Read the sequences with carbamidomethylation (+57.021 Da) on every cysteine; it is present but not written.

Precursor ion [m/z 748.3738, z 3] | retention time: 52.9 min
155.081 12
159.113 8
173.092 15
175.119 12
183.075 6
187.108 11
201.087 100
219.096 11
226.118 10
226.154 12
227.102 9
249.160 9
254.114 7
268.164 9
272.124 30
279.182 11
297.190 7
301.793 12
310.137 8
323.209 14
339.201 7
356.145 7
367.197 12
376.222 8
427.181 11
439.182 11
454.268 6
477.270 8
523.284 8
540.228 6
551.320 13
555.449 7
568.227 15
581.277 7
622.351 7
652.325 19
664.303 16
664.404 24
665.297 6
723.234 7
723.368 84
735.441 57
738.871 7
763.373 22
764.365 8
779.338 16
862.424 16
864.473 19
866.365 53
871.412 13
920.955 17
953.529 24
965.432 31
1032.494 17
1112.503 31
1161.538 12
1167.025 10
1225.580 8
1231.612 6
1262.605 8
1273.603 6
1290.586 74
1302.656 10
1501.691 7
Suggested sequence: KPAPEEAPPDEEPPKEVLAEA (prob. 99%)
Formula: C99H155N23O36
Monoisotopic mass: 2242.1005 Da
Error: -0.4 ppm
Matched intensity: 53%
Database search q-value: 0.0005
Organism: Mus musculus
Observed mass: 2242.100 Da
Residues whose order the peaks leave open: K1-P2, P4-E5, P8-D10, P13-E16, L18-A19, E20-A21
Annotated peaks: y(2)-H2O 201.087; y(2) 219.096; b(2) 226.154; int. PE 227.102; y(3)-H2O 272.124; b(3)-H2O 279.182; b(3) 297.190; int. PPD 310.137; int. PPK 323.209; int. PEE 356.145; int. APEE 427.181; int. PPDE 439.182; int. PKEV 454.268; y(9)^2+ 477.270; b(5) 523.284; int. PPKEV 551.320; int. PPDEE 568.227; b(11)^2+ 581.277; b(6) 652.325; int. PPKEVL 664.404; b(7) 723.368; b(16)^2+ 871.412; b(17)^2+ 920.955; y(9) 953.529; b(10) 1032.494; b(11) 1161.538; b(12) 1290.586

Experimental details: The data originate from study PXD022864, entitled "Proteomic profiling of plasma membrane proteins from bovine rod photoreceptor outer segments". Species in the dataset: Bos taurus and Mus musculus. Proteomic profiling of photoreceptor outer segment plasma membrane proteins using label-free quantitation. These runs are mouse retina serial sections (protein distribution across retinal layers) and mouse rod outer segment absolute quantification runs. Conditions of this sample: material: retina serial section; section number: 2. Proteins were proteolysed with trypsin. Note that the data were acquired on Q Exactive HF with HCD fragmentation.